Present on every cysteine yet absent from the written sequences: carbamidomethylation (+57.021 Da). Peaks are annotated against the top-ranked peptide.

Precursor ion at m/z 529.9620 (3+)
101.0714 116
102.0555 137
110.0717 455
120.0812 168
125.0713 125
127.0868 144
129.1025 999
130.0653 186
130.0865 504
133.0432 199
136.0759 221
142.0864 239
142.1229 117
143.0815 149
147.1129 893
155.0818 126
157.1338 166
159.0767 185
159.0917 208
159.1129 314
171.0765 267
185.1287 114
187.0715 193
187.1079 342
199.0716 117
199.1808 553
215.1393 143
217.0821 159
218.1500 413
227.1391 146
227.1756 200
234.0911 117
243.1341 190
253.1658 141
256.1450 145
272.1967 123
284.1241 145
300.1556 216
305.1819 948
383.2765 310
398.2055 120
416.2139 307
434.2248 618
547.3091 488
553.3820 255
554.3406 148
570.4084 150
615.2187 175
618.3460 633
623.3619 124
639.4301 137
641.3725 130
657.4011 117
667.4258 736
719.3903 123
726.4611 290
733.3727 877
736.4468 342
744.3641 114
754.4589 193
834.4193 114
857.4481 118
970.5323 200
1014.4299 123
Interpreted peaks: 147.1129 y1; 218.1500 y2; 305.1819 y3; 434.2248 y4; 547.3091 y5; 618.3460 y6; 733.3727 y7; 834.4193 y8; 227.1756 b2; 383.2765 b3; 553.3820 b5; 667.4258 b6; 754.4589 b7; 970.5323 b9; 129.1025 y1-H2O; 130.0865 y1-NH3; 416.2139 y4-H2O; 736.4468 b7-H2O; 199.1808 a2; 639.4301 a6; 726.4611 a7; 157.1338 internal AL-CO; 159.0767 internal SA; 185.1287 internal AL; 187.0715 internal DA; 199.0716 internal TD-H2O; 215.1393 internal LE-CO; 217.0821 internal TD; 243.1341 internal LE; 300.1556 internal DAL; 102.0555 imm E
Candidate: LLRLGNSTDALESAK (0.99)
Calculated monoisotopic mass: 1586.8628 Da | Matched intensity: 67% | Cleavages seen: 12 of 14

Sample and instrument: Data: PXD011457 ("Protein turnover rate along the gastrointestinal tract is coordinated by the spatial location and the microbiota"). Source organism: Mus musculus. Recorded for this sample: fraction: SAX fraction pH 11. The sample was digested using trypsin. Fragmentation: HCD.